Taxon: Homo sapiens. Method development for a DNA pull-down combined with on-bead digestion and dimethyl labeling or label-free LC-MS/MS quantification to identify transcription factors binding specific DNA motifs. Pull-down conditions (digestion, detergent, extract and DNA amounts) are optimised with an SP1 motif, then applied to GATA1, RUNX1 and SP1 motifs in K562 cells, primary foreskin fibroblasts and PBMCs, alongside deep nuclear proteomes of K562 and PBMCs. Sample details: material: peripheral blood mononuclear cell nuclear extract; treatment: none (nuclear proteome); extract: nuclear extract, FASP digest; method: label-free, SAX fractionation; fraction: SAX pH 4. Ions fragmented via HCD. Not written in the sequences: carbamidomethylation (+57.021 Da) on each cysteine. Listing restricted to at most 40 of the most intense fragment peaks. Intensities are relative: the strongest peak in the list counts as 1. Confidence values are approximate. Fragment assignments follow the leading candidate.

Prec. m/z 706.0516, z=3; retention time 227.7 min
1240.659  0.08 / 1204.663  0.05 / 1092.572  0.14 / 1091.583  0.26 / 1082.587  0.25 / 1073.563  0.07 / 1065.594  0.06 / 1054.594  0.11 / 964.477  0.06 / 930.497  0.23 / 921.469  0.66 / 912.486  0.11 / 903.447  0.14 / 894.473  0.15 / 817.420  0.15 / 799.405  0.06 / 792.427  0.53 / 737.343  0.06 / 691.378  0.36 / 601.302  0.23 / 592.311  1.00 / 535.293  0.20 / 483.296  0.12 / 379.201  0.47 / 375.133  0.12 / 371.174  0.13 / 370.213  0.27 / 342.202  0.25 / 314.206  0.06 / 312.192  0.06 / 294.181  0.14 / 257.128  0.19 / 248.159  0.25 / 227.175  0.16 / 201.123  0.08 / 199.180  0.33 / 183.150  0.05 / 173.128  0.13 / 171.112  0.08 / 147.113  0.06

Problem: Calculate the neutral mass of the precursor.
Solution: (m/z − 1.00728) × 3 = 2115.133 Da.

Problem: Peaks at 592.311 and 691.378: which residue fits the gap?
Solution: Gap of 99.067 observed, consistent with residue mass 99.068 for valine (V).

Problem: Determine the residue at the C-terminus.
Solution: Lysine (K).

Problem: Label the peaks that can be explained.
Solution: 147.113 (y1+ +K), 248.159 (y2+ +T), 379.201 (y3+ +M), 535.293 (y5+ +GV), 592.311 (y6+ +G), 691.378 (y7+ +V), 792.427 (y8+ +T), 921.469 (y9+ +E), 1091.583 (y11+ +GI), 1204.663 (y12+ +L), 227.175 (b2+ +LL), 342.202 (b3+ +D), 601.302 (b5+ +VC), 912.486 (b8+ +PLT), 1082.587 (b10+ +LG), 1073.563 (y11-H2O+), 894.473 (b8-H2O+), 199.180 (a2+), 314.206 (a3+), 1054.594 (a10+), 171.112 (internal LG), 173.128 (internal TV-CO), 201.123 (internal TV), 294.181 (internal PLT-H2O), 312.192 (internal PLT), 371.174 (internal CPL), 375.133 (internal DVC)

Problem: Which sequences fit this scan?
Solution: LLDVCPLTLGIETVGGVMTK (confidence 99%)